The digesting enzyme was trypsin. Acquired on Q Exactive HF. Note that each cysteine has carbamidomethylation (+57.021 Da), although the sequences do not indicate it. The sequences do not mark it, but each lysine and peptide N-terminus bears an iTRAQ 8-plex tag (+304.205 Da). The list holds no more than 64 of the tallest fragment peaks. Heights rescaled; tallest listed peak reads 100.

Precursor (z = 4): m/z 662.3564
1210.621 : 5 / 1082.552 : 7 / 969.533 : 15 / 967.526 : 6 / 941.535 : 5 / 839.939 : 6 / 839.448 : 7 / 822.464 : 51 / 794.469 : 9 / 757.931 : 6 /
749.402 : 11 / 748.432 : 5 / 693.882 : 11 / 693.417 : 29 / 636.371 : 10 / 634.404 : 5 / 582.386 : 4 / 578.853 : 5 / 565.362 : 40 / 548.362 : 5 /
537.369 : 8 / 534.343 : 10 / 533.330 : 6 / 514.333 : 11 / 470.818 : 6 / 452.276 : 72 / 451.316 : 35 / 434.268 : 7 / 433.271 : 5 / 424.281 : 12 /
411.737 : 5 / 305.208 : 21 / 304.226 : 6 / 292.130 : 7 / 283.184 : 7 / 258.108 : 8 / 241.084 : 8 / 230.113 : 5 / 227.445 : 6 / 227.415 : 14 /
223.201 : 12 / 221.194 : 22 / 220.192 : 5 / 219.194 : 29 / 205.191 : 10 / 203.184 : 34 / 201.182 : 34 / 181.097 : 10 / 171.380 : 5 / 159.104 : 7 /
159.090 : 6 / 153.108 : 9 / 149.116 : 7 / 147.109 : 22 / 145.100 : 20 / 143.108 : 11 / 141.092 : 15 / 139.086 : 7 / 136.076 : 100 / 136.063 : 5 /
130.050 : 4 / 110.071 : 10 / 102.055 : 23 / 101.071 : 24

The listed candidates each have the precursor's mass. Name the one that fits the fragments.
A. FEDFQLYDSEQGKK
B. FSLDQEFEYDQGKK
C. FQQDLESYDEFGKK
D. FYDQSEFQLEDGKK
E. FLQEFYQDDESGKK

E, i.e. FLQEFYQDDESGKK. Matches among the b and y ions: 3 for A, 3 for B, 3 for C, 4 for D and 13 for E.

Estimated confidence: almost certain, 99%
Peak labels: 136.08 -> Imm-Y | 452.28 -> b1 | 822.46 -> b4 | 565.36 -> b2 | 451.32 -> y1 | 693.42 -> b3 | 101.07 -> Imm-Q | 102.06 -> Imm-E | 969.53 -> b5 | 424.28 -> a1 | 514.33 -> y4(2+) | 693.88 -> y7(2+) | 749.40 -> y8-NH3(2+) | 636.37 -> y6(2+) | 794.47 -> a4 | 537.37 -> a2 | 258.11 -> int(QE) | 292.13 -> int(YQ) | 839.45 -> y9(2+) | 757.93 -> y8(2+) | 470.82 -> y3(2+) | 578.85 -> y5(2+) | 230.11 -> int(QE-CO) | 941.54 -> a5